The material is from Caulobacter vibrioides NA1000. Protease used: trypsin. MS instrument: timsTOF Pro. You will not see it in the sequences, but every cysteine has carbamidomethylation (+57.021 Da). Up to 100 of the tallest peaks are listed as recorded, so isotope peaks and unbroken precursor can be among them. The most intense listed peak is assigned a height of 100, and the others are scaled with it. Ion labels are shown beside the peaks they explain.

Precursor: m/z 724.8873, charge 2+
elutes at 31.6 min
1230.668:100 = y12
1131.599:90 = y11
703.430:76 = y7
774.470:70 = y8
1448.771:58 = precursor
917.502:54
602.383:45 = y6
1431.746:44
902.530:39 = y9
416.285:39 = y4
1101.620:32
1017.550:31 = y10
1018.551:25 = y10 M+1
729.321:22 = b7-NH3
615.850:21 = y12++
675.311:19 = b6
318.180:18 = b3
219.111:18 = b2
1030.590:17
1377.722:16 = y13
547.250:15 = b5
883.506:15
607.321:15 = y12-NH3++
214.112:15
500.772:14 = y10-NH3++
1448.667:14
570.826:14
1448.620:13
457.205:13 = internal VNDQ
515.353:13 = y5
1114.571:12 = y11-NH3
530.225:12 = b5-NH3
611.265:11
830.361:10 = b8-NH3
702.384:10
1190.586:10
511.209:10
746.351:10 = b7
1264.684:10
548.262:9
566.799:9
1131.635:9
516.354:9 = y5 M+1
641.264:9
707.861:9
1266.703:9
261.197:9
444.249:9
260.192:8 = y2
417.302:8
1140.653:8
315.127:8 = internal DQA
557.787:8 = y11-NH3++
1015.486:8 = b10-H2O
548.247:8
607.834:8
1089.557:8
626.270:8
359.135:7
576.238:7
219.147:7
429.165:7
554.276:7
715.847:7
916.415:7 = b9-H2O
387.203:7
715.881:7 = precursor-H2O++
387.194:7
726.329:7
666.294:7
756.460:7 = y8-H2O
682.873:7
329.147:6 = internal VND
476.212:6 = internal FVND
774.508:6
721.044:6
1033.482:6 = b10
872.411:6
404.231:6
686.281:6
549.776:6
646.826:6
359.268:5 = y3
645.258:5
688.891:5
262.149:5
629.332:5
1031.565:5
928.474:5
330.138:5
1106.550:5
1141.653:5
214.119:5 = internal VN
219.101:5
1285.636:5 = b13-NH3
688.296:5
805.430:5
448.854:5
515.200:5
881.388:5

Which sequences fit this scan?
AFVNDQATSVGVLK, firm